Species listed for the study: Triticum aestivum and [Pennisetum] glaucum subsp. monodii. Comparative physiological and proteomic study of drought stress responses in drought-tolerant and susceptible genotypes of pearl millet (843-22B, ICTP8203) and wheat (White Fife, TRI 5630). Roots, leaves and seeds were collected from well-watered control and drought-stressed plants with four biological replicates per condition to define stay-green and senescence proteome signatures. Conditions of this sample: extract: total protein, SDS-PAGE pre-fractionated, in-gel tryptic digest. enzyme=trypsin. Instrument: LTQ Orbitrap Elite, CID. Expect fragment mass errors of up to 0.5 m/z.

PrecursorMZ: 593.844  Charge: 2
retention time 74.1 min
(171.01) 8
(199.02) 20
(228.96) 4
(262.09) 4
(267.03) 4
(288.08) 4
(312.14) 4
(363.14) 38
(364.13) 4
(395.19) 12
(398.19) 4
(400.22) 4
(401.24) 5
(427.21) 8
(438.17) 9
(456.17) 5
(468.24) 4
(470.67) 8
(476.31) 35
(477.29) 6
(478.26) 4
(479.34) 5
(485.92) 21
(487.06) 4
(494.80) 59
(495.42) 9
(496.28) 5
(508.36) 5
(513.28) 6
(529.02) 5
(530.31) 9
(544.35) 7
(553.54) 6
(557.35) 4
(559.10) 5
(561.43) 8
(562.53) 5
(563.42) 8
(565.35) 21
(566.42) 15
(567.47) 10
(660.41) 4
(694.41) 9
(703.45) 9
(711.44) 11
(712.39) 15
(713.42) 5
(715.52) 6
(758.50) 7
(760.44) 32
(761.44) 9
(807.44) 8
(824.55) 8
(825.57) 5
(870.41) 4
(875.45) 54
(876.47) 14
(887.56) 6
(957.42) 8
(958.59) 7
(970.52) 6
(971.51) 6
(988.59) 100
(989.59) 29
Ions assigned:
| m/z | ion |
|---|---|
| 199.02 | b2 |
| 262.09 | y2 |
| 312.14 | b3 |
| 363.14 | y3 |
| 364.13 | y3 isotope |
| 427.21 | b4 |
| 438.17 | y8++ |
| 476.31 | y4 |
| 477.29 | y4 isotope |
| 485.92 | y9-H2O++ |
| 494.80 | y9++ |
| 544.35 | y10++ |
| 694.41 | b7-NH3 |
| 703.45 | y6 |
| 711.44 | b7 |
| 760.44 | y7 |
| 761.44 | y7 isotope |
| 807.44 | b8-NH3 |
| 824.55 | b8 |
| 825.57 | b8 isotope |
| 875.45 | y8 |
| 876.47 | y8 isotope |
| 970.52 | y9-H2O |
| 988.59 | y9 |
| 989.59 | y9 isotope |
Match: VVIDGNLITSR
Match probability: 99%
Calculated mass: 1185.6717 Da
Share of listed intensity explained: 66%
Cleavages seen: 8 of 10
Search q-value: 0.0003
Precursor neutral mass: 1185.673 Da